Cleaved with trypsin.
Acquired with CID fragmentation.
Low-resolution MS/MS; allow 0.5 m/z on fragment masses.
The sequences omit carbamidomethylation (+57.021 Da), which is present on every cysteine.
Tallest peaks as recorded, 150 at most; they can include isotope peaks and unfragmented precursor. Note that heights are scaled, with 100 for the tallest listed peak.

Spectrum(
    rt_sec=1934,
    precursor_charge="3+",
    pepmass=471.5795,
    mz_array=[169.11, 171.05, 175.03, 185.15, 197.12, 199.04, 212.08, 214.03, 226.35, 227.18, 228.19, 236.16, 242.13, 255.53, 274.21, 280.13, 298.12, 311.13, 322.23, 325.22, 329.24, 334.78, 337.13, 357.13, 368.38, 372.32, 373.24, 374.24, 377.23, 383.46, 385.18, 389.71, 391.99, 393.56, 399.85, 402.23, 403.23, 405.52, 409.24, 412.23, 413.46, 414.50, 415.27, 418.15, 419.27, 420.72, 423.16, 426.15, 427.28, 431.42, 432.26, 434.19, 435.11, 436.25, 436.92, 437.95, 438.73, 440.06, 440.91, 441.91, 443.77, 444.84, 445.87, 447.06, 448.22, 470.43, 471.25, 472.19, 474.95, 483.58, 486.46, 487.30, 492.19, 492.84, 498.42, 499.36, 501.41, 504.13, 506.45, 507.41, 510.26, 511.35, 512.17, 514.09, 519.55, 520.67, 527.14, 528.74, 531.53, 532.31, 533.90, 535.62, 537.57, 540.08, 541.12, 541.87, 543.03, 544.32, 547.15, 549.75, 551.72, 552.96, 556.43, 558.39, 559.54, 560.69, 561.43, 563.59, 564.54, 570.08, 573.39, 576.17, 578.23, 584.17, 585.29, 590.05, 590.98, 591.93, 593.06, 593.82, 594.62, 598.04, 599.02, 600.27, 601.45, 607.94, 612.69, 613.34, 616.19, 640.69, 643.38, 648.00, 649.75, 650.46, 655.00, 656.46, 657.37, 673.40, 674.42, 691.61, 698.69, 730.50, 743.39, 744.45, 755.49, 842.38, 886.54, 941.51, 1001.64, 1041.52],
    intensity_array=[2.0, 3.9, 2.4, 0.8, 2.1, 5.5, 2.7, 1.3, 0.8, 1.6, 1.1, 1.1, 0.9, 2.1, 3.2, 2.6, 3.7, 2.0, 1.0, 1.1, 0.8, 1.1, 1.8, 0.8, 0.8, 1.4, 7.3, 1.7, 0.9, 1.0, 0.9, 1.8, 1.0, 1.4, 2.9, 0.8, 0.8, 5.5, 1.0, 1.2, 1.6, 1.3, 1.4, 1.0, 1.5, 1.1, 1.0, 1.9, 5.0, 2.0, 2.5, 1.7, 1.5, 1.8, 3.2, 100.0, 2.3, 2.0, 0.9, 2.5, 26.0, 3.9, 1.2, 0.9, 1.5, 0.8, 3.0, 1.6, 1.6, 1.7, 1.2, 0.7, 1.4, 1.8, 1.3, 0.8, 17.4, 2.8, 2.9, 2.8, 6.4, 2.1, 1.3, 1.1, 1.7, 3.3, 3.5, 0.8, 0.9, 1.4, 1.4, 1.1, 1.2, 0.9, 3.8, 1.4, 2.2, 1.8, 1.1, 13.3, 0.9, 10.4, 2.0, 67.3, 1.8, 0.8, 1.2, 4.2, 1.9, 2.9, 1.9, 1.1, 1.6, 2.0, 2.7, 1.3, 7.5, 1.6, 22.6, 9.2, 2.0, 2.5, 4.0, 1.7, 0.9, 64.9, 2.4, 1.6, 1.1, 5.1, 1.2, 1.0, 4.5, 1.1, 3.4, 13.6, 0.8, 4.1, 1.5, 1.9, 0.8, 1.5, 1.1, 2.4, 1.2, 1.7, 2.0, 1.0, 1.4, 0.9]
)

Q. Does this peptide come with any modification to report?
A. Yes. Present: formylation on K7.

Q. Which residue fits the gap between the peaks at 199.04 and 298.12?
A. The difference is 99.08, which corresponds to valine (V), residue mass 99.07.

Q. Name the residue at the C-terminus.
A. That is arginine (R).

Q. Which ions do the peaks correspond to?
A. 175.03 -> y1 +R | 274.21 -> y2 +V | 373.24 -> y3 +V | 510.26 -> y4 +H | 673.40 -> y5 +Y | 501.41 -> y8 2+ +DGK(+27.99) | 558.39 -> y9 2+ +N | 607.94 -> y10 2+ +V | 656.46 -> y11 2+ +P | 437.95 -> y11 3+ | 199.04 -> b2 +TP | 298.12 -> b3 +V | 527.14 -> b5 +ND | 584.17 -> b6 +G | 520.67 -> b9 2+ +K(+27.99)YH | 280.13 -> b3-H2O | 171.05 -> a2 | 549.75 -> y9-NH3 2+ or y9-H2O 2+ | 374.24 -> y3 isotope | 511.35 -> y4 isotope | 674.42 -> y5 isotope

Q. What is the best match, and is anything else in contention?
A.
#1 TPVNDGK(+27.99)YHVVR | 90%

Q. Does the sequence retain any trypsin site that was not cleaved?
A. Count: 0.

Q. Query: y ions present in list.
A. y1, y2, y3, y4, y5, y8, y9, y10 and y11.